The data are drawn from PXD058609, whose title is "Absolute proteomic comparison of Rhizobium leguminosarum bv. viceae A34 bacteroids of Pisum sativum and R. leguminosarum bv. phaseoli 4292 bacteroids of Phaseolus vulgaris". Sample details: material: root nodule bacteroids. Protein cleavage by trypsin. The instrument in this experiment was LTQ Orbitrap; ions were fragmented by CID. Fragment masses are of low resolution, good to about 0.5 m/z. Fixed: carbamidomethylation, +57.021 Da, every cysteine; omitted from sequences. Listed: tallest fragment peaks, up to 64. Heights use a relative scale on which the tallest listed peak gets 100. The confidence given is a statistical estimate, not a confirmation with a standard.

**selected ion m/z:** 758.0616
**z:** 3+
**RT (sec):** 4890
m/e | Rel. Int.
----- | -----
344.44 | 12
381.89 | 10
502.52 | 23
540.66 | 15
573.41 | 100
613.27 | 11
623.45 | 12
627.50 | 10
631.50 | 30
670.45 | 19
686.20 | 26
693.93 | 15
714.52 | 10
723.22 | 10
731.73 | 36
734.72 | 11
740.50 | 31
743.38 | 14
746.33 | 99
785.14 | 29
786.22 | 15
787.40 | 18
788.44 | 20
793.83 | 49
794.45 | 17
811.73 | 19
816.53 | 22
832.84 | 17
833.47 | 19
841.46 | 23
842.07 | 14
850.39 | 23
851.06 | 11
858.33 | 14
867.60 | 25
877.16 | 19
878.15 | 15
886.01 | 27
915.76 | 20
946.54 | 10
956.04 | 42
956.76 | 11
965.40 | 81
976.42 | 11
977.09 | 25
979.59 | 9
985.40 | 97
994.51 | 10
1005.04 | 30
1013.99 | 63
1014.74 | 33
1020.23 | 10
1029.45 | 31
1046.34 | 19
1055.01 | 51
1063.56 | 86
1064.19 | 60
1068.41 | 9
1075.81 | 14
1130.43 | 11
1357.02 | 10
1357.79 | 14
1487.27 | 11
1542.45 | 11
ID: NTQPVTGIAESMQQTLAQAGVK [0.99]
PTMs: none
Chemical formula: C95H162N28O34S
Calculated monoisotopic mass: 2271.1529 Da
Backbone bonds with an ion: 13 of 21
Organism: Rhizobium leguminosarum
Identified fragments: [(502.52, "y5"), (573.41, "y6"), (787.40, "y8"), (915.76, "y9"), (631.50, "y12++"), (731.73, "y14++"), (816.53, "y16++"), (965.40, "y19++"), (1029.45, "y20++"), (1357.79, "b13"), (743.38, "b14++"), (793.83, "b15++"), (850.39, "b16++"), (886.01, "b17++"), (985.40, "b19++"), (1013.99, "b20++"), (1063.56, "b21++"), (1020.23, "y20-H2O++"), (623.45, "b6-H2O"), (994.51, "b10-NH3"), (785.14, "b15-H2O++"), (841.46, "b16-H2O++"), (877.16, "b17-H2O++"), (1005.04, "b20-H2O++"), (670.45, "b13-H2O++ or a7")]